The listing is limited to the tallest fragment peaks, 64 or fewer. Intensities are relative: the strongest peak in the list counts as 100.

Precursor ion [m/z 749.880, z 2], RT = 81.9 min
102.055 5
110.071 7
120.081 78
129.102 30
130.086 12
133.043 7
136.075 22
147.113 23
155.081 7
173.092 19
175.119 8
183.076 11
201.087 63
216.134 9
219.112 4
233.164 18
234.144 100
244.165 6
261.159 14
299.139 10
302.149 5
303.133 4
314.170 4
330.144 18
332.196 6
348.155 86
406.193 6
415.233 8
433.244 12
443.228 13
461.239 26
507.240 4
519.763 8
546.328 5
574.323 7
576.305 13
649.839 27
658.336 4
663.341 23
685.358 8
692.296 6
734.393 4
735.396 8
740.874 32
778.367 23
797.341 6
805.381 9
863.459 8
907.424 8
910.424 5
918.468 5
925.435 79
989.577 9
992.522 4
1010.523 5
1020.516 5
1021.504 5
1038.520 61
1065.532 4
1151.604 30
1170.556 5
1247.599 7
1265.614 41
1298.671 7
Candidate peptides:
#1 EAFLLFDRTGDSK	secure
Chemical formula: C67H103N17O22; Matched intensity: 85%; Species: Homo sapiens
Marked peaks: 102.055 a1, 120.081 immonium F, 129.102 y1-H2O, 130.086 y1-NH3, 147.113 y1, 173.092 a2, 183.076 b2-H2O, 201.087 b2, 216.134 y2-H2O, 219.112 int(AF), 233.164 int(FL-CO), 234.144 y2, 261.159 int(FL), 330.144 b3-H2O, 332.196 int(AFL), 348.155 b3, 406.193 y4, 433.244 a4, 443.228 b4-H2O, 461.239 b4, 507.240 y5, 519.763 y9²⁺, 546.328 a5, 574.323 b5, 576.305 y10²⁺, 649.839 y11²⁺, 663.341 y6, 685.358 y12²⁺, 740.874 precursor-H2O²⁺, 778.367 y7, 907.424 y8-H2O, 925.435 y8, 992.522 b8, 1020.516 y9-H2O, 1038.520 y9, 1151.604 y10, 1247.599 b11-H2O, 1265.614 b11, 1298.671 y11

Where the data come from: Sample: Homo sapiens. Recorded for this sample: method: strong cation exchange fractionation; extract: strong cation exchange peptide fraction; fraction: SCX fraction X. Cleavage enzyme: trypsin. Spectra were acquired by HCD fragmentation.